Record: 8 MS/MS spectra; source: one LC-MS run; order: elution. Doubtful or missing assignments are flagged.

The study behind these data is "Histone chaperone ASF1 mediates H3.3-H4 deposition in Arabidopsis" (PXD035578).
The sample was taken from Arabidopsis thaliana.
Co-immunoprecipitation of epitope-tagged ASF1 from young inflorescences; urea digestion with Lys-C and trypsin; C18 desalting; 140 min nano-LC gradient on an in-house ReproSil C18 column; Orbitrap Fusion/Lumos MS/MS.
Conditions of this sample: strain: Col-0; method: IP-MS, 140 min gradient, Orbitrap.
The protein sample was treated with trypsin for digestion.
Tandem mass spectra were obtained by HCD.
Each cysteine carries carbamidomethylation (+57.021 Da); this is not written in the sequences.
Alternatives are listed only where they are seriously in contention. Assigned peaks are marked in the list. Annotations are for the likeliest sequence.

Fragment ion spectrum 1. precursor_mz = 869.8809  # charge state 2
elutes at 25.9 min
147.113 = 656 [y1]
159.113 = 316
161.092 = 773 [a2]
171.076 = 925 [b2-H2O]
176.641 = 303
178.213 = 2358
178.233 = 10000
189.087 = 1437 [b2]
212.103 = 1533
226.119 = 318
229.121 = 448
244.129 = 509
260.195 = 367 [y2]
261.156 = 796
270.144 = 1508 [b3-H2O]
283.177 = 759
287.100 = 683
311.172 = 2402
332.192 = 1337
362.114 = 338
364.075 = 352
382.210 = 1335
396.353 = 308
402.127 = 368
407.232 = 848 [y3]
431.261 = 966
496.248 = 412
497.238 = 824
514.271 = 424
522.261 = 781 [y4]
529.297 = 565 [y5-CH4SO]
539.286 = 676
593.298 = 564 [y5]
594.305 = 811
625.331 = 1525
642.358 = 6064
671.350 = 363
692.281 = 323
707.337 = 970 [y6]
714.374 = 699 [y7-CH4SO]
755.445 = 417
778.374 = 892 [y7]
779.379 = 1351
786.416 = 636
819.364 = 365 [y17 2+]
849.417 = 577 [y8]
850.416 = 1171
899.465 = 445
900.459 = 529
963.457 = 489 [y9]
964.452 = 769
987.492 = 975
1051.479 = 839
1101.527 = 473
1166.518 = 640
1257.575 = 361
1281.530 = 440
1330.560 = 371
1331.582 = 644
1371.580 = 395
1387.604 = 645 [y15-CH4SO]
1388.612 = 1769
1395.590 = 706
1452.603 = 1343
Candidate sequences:
1. TSVGGGDDSNAANADM(+15.99)IK (prob. 99%)
Modifications: oxidation on M16 | Chemical formula: C67H111N21O31S

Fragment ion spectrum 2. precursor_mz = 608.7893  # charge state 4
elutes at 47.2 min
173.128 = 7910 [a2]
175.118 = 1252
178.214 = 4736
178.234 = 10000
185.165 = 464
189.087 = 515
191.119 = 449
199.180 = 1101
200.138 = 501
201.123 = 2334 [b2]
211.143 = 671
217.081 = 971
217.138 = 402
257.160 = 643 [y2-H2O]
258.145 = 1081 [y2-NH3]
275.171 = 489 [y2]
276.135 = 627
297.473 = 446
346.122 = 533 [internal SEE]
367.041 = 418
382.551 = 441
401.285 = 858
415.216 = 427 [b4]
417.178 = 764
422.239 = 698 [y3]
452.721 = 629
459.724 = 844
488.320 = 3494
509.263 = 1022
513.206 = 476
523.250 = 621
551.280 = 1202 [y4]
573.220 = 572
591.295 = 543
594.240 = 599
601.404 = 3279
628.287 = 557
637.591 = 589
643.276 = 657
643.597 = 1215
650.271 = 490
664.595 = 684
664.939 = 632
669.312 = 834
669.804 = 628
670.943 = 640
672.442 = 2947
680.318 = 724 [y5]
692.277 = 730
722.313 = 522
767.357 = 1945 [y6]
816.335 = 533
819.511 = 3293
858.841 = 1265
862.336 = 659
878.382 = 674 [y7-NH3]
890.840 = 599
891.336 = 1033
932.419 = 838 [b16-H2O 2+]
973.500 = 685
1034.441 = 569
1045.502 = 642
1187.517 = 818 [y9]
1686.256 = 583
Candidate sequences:
1. SLVDEGKHEHIYEQSEEFQK (prob. 90%)
Modifications: none | Chemical formula: C106H158N28O38 | Source protein: Chaperone DnaJ-domain superfamily protein (At5g22080, Q9C580)

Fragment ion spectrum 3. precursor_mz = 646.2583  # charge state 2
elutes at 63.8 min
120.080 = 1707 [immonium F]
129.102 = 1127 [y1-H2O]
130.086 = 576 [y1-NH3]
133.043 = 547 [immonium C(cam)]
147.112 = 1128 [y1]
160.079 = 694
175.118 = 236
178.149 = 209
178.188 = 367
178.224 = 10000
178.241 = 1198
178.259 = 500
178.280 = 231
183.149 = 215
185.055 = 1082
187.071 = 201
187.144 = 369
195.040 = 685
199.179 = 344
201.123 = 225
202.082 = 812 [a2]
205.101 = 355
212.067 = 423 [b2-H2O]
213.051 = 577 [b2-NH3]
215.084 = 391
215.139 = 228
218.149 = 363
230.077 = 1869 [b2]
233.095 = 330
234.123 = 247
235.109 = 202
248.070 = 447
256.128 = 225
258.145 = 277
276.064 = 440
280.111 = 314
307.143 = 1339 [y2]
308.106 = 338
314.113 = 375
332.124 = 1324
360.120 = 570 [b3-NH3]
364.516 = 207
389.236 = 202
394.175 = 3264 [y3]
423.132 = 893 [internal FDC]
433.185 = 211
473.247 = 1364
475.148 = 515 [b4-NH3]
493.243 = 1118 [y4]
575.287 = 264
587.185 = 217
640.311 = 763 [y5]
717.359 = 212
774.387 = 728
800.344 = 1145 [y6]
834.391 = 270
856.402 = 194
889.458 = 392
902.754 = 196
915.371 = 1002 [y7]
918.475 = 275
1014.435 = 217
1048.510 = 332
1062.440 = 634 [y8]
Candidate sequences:
1. DNFDCFVSCK (prob. 99%)
Modifications: only the fixed ones | Chemical formula: C54H78N14O19S2

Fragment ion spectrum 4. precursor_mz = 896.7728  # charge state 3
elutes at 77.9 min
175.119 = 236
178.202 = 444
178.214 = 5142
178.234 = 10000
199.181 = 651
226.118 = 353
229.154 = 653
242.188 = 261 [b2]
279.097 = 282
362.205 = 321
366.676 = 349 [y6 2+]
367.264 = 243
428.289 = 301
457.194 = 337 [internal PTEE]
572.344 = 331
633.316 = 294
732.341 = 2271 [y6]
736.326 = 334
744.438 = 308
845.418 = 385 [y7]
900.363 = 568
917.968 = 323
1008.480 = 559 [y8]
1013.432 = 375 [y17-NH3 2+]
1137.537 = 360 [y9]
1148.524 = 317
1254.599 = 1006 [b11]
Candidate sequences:
1. LKLPGHDESYNPSLEYIPTEEEK (prob. 90%)
Modifications: none | Chemical formula: C120H182N28O42

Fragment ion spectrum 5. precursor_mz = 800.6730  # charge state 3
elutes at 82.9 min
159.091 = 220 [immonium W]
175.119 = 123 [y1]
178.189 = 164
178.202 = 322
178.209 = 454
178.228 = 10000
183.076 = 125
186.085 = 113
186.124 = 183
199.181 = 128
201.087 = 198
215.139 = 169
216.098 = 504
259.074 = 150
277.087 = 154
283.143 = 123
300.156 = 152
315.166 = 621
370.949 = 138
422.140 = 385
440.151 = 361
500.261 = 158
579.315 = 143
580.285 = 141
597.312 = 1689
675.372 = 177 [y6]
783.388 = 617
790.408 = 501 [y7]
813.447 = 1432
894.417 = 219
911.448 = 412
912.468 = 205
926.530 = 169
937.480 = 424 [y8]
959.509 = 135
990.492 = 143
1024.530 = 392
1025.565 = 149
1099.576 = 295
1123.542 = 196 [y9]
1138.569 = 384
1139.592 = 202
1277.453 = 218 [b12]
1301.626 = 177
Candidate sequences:
1. KVEEDGGDDGCDWFDNSSLVR (prob. 90%)
Modifications: only the fixed ones | Chemical formula: C99H146N28O40S
Further peaks fit a co-eluting peptide: EAVYNLQWPPNGGR (2+), giving 201.087 is b2, 300.156 is b3, 597.312 is y6, 783.388 is y7, 911.448 is y8, 1024.530 is y9, 1138.569 is y10

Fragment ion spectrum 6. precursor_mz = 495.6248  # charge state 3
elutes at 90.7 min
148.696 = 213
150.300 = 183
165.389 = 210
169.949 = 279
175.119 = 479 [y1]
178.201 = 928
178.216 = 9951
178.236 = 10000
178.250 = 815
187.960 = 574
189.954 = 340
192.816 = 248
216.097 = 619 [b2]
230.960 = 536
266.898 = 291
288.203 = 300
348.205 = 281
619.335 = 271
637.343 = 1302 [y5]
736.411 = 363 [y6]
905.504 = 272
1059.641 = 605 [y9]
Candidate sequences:
1. TNLPPLLVPLHDR (prob. 90%)
Modifications: none | Chemical formula: C68H113N19O18

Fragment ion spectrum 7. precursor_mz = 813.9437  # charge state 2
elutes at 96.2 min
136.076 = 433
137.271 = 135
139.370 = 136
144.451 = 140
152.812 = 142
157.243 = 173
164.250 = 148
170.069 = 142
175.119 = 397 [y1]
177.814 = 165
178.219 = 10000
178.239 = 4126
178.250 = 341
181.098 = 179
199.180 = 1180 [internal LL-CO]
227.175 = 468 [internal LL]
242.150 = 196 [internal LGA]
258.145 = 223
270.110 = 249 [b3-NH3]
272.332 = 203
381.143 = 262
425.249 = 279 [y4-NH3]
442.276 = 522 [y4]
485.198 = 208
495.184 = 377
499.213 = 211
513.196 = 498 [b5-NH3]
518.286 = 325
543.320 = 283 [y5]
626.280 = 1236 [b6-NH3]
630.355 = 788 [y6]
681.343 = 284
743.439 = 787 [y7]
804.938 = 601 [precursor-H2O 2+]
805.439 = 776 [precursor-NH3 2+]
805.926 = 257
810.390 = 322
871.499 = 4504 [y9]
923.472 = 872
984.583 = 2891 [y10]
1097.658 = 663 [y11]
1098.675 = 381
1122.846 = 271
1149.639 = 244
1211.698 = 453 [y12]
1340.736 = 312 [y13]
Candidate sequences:
1. QGTENLLGALSTPAVR (prob. 99%)
Modifications: none | Chemical formula: C69H119N21O24

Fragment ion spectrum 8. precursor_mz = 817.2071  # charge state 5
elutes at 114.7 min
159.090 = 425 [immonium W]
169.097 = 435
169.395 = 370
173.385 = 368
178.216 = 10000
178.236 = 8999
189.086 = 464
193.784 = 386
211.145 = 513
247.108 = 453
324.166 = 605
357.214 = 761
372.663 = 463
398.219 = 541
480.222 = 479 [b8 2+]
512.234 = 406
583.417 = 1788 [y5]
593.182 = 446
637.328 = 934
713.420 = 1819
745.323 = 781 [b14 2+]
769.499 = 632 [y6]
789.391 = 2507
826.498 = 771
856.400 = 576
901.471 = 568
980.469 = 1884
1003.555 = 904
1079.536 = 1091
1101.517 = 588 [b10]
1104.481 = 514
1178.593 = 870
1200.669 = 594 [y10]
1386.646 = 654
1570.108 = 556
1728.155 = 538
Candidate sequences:
1. KQDKTENDAADTGDYM(+15.99)IKPQSFTPAIDTSQWPILLK (prob. 60%)